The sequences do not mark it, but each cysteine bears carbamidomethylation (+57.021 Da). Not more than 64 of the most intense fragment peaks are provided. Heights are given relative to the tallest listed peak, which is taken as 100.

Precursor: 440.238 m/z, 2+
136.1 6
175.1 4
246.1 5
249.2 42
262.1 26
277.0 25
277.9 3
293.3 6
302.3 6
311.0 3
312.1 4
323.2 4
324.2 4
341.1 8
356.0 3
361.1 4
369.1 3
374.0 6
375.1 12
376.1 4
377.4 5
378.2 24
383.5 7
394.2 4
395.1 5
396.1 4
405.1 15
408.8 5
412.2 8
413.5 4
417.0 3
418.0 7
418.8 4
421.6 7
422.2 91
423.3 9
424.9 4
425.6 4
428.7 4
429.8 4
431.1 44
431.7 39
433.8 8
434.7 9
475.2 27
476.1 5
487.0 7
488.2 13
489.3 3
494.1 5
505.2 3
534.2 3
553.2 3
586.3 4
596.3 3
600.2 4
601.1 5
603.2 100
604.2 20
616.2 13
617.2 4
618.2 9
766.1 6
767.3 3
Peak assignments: y1 +R at 175.1, y2 +S at 262.1, y3 +V at 361.1, y4 +N at 475.2, y5 +Q at 603.2, b2 +LY at 277.0, b3 +Q at 405.1, b5 +NV at 618.2, b5-H2O at 600.2, a2 at 249.2, parent-H2O++ at 431.1, imm Y at 136.1, y4 isotope at 476.1, y5 isotope at 604.2
Candidate: LYQNVSR - 0.99
PTMs: none
Formula: C38H62N12O12
Theoretical neutral mass: 878.4610 Da
Intensity explained: 45%
Backbone bonds with an ion: 5 of 6
Species: Escherichia coli
Neutral mass: 878.461 Da

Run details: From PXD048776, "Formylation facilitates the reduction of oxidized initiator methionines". The sample was sourced from Escherichia coli. Conditions of this sample: method: C18 nanoLC, Orbitrap Fusion Lumos, positive mode, DDA CID. The sample was digested using trypsin. Fragmentation by CID. MS2 resolution: low (0.5 m/z tolerance).